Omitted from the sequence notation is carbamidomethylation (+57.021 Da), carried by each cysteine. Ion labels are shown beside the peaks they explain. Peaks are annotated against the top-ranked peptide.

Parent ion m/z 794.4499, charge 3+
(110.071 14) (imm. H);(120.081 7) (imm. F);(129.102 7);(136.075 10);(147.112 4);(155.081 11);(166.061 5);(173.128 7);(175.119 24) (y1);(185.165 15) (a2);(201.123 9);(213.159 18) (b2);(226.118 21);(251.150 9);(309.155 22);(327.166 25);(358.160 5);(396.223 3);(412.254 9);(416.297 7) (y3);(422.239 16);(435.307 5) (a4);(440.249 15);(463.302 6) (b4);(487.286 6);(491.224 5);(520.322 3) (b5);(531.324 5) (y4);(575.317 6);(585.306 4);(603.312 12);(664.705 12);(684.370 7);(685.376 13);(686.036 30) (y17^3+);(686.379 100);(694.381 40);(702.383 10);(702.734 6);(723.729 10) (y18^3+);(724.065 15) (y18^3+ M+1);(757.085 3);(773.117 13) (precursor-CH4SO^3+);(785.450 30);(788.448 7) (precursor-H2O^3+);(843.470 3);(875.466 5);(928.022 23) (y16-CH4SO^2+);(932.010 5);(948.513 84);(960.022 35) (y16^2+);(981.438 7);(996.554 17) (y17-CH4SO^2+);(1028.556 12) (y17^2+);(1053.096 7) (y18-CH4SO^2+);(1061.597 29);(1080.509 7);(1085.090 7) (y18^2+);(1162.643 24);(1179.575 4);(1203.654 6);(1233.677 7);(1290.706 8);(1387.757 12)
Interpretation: LVIHGLVERPLIFTM[+15.9949]DDLKR (confidence 90%)
Modifications: oxidation on M15; Chemical formula: C108H181N29O29S; Monoisotopic mass: 2380.3301 Da; Precursor error: -0.9 ppm; Bonds covered: 7 of 19; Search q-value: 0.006; Stretches of unproven order: L1-V2, L6-D16, L18-K19

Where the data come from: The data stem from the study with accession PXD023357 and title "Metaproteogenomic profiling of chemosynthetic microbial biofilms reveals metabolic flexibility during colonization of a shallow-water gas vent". Recorded for this sample: organism: microbial mat metagenome (Epsilon- and Gammaproteobacteria); material: filamentous microbial biofilm; setting: shallow-water marine gas vent, about 3 m depth; extract: total protein, Laemmli buffer and urea, in-gel trypsin digest; method: label-free nanoLC-MS/MS, C18, Q Exactive HF, data-dependent acquisition. Proteolytic enzyme: trypsin.